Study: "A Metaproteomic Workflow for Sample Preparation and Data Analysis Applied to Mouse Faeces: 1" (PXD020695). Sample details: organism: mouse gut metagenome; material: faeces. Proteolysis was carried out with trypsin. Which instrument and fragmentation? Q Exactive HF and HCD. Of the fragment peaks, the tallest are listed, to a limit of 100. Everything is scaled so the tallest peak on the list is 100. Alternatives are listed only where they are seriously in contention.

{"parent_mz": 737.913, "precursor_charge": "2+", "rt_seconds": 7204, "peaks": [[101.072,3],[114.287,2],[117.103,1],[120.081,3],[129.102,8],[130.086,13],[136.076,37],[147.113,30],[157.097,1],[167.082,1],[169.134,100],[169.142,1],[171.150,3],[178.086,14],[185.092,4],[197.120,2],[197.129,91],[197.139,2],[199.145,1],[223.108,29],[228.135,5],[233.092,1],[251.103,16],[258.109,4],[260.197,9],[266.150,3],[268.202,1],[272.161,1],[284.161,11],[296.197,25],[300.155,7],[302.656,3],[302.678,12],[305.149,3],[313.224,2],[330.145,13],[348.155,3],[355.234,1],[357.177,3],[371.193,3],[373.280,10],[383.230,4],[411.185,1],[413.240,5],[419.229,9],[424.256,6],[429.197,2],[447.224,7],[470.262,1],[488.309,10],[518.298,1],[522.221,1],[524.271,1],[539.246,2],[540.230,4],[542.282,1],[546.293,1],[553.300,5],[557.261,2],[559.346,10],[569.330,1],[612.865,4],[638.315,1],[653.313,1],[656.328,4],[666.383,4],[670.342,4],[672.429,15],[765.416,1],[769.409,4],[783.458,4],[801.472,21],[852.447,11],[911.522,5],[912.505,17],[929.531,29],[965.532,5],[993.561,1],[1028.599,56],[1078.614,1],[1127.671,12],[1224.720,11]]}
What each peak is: {"immonium Q": 101.072, "y1-H2O": 129.102, "y1-NH3": 130.086, "immonium Y": 136.076, "y1": 147.113, "SP-CO internal": 157.097, "SP-H2O internal": 167.082, "PV-CO internal": 169.134, "VV-CO internal": 171.150, "SP internal": 185.092, "PV internal": 197.129, "VV internal": 199.145, "a2": 223.108, "VQ internal": 228.135, "b2-H2O": 233.092, "b2": 251.103, "QE internal": 258.109, "y2": 260.197, "SPV-H2O internal": 266.150, "SPV internal": 284.161, "PVV internal": 296.197, "LAD internal": 300.155, "b3-H2O": 330.145, "b3": 348.155, "VQE internal": 357.177, "QEL internal": 371.193, "y3": 373.280, "SPVV internal": 383.230, "LADL internal": 413.240, "a4": 419.229, "PVVQ internal": 424.256, "ELAD internal": 429.197, "b4": 447.224, "VQEL internal": 470.262, "y4": 488.309, "a5": 518.298, "b5": 546.293, "PVVQE internal": 553.300, "y5": 559.346, "y11(2+)": 612.865, "PVVQEL internal": 666.383, "y6": 672.429, "y7-H2O": 783.458, "y7": 801.472, "y8-H2O": 911.522, "y8-NH3": 912.505, "y8": 929.531, "y9": 1028.599, "y10": 1127.671, "y11": 1224.720}
Hits:
#1 YSPVVQELADLIK - 0.99
Mods: none; Matched intensity: 88%; Bond coverage: 11 of 12